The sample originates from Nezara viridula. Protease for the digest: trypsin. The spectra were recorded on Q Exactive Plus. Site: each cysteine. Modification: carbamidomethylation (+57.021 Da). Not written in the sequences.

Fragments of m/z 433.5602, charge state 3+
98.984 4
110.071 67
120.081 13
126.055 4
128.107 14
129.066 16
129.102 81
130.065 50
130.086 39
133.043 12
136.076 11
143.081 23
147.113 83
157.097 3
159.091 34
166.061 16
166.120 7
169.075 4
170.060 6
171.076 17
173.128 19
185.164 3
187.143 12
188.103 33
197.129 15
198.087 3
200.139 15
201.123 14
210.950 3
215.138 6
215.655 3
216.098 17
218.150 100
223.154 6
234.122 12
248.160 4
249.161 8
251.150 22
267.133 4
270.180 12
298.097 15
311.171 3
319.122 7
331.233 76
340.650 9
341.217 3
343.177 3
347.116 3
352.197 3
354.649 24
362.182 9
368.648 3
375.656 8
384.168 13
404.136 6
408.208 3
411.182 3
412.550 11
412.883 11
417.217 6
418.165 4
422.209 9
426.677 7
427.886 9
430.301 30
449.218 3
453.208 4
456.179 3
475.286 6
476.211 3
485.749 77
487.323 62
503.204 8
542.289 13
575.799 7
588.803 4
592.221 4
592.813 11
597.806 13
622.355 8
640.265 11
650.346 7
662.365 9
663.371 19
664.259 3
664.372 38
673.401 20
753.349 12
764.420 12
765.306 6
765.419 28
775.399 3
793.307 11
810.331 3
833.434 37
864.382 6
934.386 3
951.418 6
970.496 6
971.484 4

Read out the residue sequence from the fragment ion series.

The precursor sits at m/z 433.5602 with charge 3+, so the neutral mass is 1297.659 Da.

Starting from water plus a proton (19.018), the y series reads from the C-terminus:
y1 147.113: +128.095 = K
y2 218.150: +71.037 = A
y3 331.233: +113.083 = L/I
y4 430.301: +99.068 = V
y5 487.323: +57.022 = G
y6 673.401: +186.078 = W
y7 833.434: +160.033 = C(+57.02)
y8 970.496: +137.062 = H
Subtracting the last y ion from MH+: 328.17 = an open gap

The steps fix {328.17}HCWGVLAK, where a mass stands for residues that they leave open. Any L could be I.

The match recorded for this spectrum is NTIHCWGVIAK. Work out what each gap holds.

328.17: NTI, 328.175 by calculation
Total: 1297.660 Da calculated, 1297.659 Da from the precursor.

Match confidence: very high
Matched peaks: 147.113 is y1 | 218.150 is y2 | 331.233 is y3 | 166.120 is y3++ | 430.301 is y4 | 215.655 is y4++ | 487.323 is y5 | 673.401 is y6 | 833.434 is y7 | 417.217 is y7++ | 970.496 is y8 | 485.749 is y8++ | 542.289 is y9++ | 592.813 is y10++ | 216.098 is b2 | 129.102 is y1-H2O | 130.086 is y1-NH3 | 200.139 is y2-H2O | 201.123 is y2-NH3 | 198.087 is b2-H2O | 311.171 is b3-H2O | 449.218 is b4-NH3 | 426.677 is b7-NH3++ | 951.418 is b8-NH3 | 476.211 is b8-NH3++ | 188.103 is a2 | 427.886 is parent-NH3+++ | 157.097 is int(GV) | 187.143 is int(TI-CO) | 197.129 is int(TI-H2O) | 215.138 is int(TI) | 223.154 is int(IH-CO) | 251.150 is int(IH) | 270.180 is int(GVI) | 298.097 is int(HC) | 319.122 is int(CW-CO) | 341.217 is int(GVIA) | 343.177 is int(WGV) | 347.116 is int(CW) | 352.197 is int(TIH) | 404.136 is int(CWG) | 411.182 is int(IHC) | 503.204 is int(CWGV) | 110.071 is Imm-H | 133.043 is Imm-C(cam) | 159.091 is Imm-W